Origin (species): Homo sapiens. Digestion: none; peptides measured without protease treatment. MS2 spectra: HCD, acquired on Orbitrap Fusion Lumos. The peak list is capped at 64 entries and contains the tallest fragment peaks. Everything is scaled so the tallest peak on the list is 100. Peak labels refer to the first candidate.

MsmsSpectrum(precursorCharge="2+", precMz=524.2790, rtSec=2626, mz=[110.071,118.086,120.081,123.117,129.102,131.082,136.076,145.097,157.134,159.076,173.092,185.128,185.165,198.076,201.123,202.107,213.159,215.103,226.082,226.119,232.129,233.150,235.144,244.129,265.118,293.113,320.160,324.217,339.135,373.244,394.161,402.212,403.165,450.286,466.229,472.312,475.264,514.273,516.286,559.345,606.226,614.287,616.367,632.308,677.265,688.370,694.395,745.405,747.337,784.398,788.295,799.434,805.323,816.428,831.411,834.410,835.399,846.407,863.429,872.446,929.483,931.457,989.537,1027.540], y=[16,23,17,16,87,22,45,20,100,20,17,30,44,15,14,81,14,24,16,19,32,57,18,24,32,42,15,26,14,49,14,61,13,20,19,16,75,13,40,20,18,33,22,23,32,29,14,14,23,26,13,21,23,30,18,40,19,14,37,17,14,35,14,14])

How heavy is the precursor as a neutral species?
Multiplying (m/z − 1.00728) by 2 gives a neutral mass of 1046.543 Da.

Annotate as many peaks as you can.
y1+ +V 118.086; y2+ +N 232.129; y7+ 863.429; b2+ +AL 185.128; b6+ 688.370; b7+ +Q 816.428; y2-NH3+ 215.103; y7-CH4SO+ 799.434; y7-NH3+ 846.407; a2+ 157.134

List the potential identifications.
ALDKM(ox)LQNV 0.99

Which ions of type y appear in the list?
y1, y2 and y7.

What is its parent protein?
Dipeptidyl peptidase 4 (DPP4, P27487), residues 499 to 507.

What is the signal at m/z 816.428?
The ion observed at m/z 816.428 is b7+. It represents the first 7 residues (ALDKMLQ), charge 1+.